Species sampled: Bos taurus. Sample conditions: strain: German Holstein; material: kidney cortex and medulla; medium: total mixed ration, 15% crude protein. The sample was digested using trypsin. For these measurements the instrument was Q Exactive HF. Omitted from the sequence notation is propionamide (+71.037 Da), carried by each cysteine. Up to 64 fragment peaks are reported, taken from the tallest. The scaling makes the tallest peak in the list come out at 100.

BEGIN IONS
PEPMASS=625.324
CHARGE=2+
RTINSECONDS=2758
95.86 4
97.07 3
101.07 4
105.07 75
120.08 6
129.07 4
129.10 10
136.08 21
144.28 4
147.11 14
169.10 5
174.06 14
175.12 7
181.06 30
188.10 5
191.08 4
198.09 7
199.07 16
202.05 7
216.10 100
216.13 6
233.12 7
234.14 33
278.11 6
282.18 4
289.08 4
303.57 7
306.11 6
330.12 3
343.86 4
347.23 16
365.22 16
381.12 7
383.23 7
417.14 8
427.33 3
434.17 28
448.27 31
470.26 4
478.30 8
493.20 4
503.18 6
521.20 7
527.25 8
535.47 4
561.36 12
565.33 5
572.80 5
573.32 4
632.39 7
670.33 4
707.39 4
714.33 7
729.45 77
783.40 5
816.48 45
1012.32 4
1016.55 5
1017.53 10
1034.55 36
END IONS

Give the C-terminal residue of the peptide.
Lysine, written K.

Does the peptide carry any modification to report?
Yes, record dioxidation on W3.

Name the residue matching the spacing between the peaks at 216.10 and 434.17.
The distance between the peaks is 218.07, which fits the residue mass of tryptophan (W) with dioxidation, 218.07.

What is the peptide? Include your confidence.
SQW[+31.9898]SPALTISK
Confidence: 90%

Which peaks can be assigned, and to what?
216.10 (b2); 729.45 (y7); 816.48 (y8); 1034.55 (y9); 234.14 (y2); 448.27 (y4); 434.17 (b3); 199.07 (b2-NH3); 347.23 (y3); 365.22 (y7++); 147.11 (y1); 561.36 (y5); 1017.53 (y9-NH3); 129.10 (y1-H2O); 417.14 (b3-NH3); 632.39 (y6); 383.23 (int PALT); 521.20 (b4); 198.09 (b2-H2O); 216.13 (y2-H2O); 306.11 (int W[+31.9898]S); 278.11 (int W[+31.9898]S-CO); 503.18 (b4-H2O); 188.10 (a2); 169.10 (int PA); 572.80 (y10-H2O++); 1016.55 (y9-H2O); 493.20 (a4); 282.18 (int PAL); 101.07 (immonium Q)